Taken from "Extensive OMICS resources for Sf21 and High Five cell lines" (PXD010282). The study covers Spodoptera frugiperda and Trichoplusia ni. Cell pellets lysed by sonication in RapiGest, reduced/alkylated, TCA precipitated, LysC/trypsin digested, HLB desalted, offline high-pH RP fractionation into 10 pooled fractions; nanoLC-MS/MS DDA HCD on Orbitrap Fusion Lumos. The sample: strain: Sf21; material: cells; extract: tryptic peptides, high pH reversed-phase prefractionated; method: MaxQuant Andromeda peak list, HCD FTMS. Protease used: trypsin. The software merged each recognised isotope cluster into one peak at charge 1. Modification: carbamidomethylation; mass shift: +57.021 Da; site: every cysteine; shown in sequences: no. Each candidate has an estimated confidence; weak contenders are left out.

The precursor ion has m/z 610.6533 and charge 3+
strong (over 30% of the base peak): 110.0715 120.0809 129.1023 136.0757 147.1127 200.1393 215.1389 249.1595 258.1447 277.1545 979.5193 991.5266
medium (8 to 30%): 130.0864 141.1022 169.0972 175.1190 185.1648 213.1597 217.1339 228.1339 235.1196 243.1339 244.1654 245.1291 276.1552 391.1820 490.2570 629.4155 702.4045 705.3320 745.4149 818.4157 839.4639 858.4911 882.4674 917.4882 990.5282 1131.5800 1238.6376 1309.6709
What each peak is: 147.1127 = y1+ +K; 276.1552 = y2+ +E; 391.1820 = y3+ +D; 702.4045 = y6+ +LVV; 839.4639 = y7+ +H; 1238.6376 = y12+; 1309.6709 = y13+ +A; 277.1545 = b2+ +YI; 129.1023 = y1-H2O+; 130.0864 = y1-NH3+; 258.1447 = y2-H2O+; 249.1595 = a2+; 141.1022 = internal PA-CO; 169.0972 = internal PA; 185.1648 = internal LV-CO; 213.1597 = internal LV; 217.1339 = internal FP-CO; 245.1291 = internal FP; 110.0715 = H immonium; 120.0809 = F immonium; 136.0757 = Y immonium
Matches:
1) YIFPAGGDGIHLVVDEK (0.99)
Modified residues: none; Elemental formula: C85H128N20O25; Monoisotopic mass: 1828.9359 Da; Mass error: +1.2 ppm; Intensity explained: 62%; Bonds covered: 8 of 16; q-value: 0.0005; Protein: Exosome RNA helicase MTR4 (LOC126911517, A0A2H1V9T2); Residues the ladder does not order: Y1-I2, F3-P4, G6-I10, L12-V14